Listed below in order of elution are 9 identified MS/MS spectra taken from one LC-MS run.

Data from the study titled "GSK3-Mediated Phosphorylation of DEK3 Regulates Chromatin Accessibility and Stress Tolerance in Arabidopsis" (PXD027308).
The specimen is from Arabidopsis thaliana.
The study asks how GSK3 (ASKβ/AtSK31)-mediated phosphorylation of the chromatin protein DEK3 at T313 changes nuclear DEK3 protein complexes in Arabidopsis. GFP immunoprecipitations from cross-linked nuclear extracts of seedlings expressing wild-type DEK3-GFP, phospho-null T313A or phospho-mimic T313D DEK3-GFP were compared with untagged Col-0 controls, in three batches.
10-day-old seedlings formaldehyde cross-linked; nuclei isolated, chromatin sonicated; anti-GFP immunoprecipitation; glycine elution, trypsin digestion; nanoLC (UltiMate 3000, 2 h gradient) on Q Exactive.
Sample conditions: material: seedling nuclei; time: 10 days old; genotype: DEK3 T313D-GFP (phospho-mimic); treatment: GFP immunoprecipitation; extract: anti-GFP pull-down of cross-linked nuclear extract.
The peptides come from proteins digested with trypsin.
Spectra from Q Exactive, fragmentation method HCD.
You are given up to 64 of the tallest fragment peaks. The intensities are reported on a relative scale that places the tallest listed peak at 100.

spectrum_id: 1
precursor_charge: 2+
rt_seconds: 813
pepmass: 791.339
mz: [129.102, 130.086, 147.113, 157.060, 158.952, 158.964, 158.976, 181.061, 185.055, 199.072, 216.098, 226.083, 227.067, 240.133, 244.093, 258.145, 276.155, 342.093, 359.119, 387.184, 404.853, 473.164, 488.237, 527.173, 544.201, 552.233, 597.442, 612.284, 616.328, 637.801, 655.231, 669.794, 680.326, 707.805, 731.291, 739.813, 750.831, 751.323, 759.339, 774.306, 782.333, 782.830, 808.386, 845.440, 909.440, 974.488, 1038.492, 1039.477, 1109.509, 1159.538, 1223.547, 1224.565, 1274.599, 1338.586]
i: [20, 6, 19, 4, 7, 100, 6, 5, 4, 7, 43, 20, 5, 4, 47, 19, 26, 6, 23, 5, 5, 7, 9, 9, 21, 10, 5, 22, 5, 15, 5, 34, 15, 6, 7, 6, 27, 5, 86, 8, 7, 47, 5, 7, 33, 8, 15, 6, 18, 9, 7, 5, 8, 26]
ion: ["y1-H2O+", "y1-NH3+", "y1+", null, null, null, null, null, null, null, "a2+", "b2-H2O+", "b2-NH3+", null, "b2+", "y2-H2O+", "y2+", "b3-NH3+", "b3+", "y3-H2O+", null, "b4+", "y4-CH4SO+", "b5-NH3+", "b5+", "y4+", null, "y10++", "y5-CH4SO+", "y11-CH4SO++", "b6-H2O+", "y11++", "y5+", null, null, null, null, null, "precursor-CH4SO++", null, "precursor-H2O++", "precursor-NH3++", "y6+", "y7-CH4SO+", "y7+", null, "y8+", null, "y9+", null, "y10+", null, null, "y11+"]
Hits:
  NEDNAETQKM(ox)EEK, almost certain, 99%

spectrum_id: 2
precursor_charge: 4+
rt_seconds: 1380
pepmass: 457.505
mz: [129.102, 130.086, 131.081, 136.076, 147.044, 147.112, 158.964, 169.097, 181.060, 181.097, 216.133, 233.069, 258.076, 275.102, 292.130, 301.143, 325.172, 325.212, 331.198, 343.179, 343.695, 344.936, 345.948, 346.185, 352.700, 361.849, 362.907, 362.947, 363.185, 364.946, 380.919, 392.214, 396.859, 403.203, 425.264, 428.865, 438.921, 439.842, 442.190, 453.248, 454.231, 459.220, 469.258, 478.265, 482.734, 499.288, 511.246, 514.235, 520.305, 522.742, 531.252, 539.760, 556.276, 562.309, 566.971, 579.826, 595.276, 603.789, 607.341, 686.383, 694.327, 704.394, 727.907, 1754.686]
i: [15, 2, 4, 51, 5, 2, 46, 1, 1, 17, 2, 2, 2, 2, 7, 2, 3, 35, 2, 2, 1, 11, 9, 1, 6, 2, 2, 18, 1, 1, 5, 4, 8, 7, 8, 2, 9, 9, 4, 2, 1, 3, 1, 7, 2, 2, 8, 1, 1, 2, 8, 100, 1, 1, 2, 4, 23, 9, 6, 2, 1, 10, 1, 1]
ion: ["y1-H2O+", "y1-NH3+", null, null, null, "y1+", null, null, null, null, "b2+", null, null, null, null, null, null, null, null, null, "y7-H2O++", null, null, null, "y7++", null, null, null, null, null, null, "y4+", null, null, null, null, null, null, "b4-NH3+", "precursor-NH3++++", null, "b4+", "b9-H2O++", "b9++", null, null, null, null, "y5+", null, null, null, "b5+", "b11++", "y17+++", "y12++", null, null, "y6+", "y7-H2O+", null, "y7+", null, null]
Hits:
  KSENPIKASPAPSKSASK, highly likely, 90%

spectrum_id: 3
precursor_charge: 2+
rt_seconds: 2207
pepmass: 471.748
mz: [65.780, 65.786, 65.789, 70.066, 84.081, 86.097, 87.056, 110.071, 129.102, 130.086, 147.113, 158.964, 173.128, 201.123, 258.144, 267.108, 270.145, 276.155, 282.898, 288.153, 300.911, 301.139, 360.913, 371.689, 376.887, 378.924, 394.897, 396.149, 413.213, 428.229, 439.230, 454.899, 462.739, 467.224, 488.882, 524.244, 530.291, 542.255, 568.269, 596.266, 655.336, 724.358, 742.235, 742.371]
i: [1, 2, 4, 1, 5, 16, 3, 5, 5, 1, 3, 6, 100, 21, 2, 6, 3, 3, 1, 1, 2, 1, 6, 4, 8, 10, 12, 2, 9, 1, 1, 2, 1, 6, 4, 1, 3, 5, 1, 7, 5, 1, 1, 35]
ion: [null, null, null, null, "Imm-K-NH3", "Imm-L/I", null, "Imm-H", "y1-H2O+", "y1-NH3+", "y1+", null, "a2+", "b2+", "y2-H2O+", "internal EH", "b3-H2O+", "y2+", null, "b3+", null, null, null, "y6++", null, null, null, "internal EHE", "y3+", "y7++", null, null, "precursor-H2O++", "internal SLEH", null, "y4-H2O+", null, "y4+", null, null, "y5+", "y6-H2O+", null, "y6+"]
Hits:
  SLSLEHEK, almost certain, 99%

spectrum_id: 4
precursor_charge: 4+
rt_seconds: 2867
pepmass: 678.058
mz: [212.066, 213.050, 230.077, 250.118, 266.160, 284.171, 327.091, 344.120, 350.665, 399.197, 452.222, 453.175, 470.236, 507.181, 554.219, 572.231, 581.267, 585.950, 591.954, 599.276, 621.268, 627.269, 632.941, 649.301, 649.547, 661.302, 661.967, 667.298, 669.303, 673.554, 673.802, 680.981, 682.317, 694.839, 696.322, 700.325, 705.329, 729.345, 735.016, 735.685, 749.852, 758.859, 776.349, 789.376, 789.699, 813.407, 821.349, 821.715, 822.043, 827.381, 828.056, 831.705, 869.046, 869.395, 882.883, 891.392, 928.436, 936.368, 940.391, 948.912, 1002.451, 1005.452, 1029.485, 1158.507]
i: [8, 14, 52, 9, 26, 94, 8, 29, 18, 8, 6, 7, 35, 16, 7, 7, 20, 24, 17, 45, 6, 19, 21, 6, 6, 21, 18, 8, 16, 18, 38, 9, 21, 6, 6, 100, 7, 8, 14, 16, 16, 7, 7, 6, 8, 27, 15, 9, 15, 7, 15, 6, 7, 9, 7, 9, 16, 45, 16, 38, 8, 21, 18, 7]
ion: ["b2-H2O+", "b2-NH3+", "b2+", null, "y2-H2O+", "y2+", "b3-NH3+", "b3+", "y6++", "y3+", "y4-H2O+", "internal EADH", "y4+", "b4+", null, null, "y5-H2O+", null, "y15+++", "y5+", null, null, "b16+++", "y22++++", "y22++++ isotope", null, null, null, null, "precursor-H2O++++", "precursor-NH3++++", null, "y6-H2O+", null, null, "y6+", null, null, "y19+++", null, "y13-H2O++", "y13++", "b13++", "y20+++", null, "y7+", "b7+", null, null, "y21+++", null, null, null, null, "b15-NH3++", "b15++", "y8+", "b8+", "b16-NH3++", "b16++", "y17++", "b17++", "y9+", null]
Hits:
  DNNYAKDDEKETKETDITEADHK, almost certain, 99%

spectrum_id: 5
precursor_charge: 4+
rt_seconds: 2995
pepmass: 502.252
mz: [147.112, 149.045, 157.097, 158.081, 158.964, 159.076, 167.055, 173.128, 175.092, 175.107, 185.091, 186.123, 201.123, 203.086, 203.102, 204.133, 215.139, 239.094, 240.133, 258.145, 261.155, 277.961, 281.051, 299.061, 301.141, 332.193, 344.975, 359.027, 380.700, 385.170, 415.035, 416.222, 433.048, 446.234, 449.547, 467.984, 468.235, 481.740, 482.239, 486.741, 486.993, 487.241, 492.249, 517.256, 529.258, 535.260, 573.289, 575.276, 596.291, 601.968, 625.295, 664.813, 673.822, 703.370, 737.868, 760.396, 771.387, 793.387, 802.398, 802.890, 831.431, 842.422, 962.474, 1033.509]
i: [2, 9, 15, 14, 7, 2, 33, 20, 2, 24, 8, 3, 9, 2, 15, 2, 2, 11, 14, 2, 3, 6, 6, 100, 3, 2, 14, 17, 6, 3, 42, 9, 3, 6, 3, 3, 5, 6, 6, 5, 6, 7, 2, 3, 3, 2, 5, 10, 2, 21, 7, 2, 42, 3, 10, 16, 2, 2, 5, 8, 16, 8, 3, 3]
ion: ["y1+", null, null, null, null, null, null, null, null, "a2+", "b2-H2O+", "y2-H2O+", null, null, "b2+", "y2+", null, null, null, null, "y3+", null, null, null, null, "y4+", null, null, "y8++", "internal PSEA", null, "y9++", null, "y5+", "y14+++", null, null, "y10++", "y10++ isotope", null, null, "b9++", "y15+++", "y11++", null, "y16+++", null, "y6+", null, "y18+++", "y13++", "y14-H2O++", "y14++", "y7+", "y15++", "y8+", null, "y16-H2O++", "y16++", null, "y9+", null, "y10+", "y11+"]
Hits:
  TTSLEKPSEAMAGKENAGGK, almost certain, 99%

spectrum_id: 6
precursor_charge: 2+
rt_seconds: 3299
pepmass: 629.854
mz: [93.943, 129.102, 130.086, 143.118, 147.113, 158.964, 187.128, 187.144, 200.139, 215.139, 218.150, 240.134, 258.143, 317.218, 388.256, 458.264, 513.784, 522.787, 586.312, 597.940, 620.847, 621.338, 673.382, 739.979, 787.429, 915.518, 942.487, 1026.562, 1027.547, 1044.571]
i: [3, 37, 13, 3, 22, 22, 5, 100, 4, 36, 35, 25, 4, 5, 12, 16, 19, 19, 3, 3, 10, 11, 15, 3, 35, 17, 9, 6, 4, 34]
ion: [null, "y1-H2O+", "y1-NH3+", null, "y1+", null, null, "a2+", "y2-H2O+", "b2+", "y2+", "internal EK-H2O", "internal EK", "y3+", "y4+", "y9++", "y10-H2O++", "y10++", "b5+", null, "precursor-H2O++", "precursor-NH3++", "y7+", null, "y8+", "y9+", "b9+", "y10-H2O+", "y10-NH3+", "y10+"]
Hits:
  TIEKNGLDAVAK, almost certain, 99%

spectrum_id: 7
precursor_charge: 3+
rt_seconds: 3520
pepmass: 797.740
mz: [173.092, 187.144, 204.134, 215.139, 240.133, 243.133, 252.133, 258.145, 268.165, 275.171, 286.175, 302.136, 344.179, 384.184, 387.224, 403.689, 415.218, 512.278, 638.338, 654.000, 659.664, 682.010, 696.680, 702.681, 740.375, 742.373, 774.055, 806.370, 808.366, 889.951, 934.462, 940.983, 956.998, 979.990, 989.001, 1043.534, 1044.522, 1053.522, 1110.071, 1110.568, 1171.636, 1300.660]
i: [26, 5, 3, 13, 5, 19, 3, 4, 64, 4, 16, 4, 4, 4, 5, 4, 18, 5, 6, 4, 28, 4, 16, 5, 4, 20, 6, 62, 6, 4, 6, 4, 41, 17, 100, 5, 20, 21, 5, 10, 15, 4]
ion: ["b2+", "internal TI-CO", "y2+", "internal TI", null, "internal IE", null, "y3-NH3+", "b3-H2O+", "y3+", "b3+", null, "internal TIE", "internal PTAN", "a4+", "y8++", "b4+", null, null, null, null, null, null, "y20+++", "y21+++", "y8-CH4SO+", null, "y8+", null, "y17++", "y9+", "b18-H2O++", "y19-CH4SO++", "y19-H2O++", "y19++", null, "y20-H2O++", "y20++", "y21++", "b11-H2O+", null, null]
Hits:
  ATIEPTANKTTSLEKPSEAM(ox)AGK, highly likely, 90%

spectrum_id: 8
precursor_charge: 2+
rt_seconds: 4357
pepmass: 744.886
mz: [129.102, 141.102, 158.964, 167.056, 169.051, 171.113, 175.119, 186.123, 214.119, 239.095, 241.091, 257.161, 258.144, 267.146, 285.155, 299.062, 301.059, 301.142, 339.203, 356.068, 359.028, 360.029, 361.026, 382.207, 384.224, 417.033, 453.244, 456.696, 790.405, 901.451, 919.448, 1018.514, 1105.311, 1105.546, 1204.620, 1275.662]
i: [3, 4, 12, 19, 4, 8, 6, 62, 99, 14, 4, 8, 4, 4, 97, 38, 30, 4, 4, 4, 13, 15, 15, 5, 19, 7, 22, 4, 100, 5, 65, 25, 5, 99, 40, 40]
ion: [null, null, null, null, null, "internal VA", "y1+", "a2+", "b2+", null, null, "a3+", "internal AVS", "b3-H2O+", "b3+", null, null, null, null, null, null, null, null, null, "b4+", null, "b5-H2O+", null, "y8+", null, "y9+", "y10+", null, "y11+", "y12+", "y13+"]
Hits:
  NVAVSVEPTSSSGVR, almost certain, 99%

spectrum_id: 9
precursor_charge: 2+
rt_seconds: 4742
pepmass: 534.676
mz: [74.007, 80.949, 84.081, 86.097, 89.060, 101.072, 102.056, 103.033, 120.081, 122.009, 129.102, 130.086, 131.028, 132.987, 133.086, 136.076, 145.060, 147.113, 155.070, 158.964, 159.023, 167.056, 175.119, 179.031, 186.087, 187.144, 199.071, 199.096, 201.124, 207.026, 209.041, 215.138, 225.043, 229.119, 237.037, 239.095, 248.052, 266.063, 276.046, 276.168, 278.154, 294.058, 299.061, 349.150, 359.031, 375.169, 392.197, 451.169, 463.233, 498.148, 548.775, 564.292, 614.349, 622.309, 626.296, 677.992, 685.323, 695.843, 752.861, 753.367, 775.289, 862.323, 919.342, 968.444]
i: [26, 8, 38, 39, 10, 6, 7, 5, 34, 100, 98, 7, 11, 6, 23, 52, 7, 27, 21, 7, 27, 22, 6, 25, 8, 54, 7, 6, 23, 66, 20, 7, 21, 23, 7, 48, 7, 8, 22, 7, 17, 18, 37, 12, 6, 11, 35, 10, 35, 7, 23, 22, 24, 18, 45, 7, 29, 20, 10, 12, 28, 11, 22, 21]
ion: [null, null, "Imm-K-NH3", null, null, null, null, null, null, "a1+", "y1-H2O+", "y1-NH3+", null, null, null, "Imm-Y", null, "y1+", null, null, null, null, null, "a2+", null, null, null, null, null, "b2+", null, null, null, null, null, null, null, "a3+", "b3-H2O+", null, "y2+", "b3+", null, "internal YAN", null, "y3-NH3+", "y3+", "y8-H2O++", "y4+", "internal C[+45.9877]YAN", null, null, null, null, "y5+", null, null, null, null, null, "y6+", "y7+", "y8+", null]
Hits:
  C[+45.9877]GSC[+45.9877]YANMK, highly likely, 90%